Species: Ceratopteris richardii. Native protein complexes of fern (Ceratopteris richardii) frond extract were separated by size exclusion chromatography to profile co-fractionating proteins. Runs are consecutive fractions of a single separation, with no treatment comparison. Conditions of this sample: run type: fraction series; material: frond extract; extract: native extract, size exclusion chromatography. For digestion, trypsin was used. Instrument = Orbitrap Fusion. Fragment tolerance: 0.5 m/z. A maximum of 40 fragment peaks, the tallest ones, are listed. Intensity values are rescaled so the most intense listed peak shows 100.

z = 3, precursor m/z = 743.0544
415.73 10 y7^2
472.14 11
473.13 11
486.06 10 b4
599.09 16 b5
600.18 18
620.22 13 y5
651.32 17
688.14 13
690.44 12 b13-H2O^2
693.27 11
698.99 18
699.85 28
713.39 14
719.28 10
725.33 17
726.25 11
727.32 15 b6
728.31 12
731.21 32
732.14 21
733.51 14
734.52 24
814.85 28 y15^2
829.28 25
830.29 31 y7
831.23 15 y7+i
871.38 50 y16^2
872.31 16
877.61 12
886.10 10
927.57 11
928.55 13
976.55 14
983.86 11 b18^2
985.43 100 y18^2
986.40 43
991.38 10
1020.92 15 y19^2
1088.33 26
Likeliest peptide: WADIIKPGSVNTDPIFPN[+0.9840]NK [0.65]; else WADIIKPGSVNTDPIFPNN[+0.9840]K [0.30]
Localization is not certain.
Measured neutral mass: 2226.141 Da